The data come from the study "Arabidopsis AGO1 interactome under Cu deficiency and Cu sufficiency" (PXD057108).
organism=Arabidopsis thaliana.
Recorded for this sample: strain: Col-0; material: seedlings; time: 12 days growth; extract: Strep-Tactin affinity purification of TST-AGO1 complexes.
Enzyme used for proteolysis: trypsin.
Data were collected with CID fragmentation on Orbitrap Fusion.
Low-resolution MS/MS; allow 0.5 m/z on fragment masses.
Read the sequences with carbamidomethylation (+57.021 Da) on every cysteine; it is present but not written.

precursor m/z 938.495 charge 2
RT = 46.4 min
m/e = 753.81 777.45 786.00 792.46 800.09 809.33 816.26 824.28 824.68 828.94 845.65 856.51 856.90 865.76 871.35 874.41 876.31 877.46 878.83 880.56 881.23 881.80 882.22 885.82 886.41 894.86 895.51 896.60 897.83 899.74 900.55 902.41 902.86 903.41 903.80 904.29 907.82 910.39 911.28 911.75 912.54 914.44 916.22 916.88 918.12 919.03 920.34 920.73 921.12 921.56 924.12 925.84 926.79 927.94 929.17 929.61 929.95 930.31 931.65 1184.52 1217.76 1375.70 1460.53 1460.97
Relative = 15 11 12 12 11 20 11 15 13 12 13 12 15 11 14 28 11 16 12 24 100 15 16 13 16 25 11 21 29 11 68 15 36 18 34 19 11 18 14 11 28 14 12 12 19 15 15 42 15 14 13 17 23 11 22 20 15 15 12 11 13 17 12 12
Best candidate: LQQMSAASQPFRDVGLK (highly likely, 90%)
Molecular formula: C81H134N24O25S | Calculated mass: 1874.9673 Da | Intensity explained: 5% | Bonds covered: 3 of 16 | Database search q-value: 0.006 | Measured neutral mass: 1874.975 Da | Order not fixed by the main ion series: L1-M4, S5-A6, A7-Q9, P10-K17
Ion assignments:
929.61: parent-18^2
1375.70: y13
1217.76: y11
931.65: y8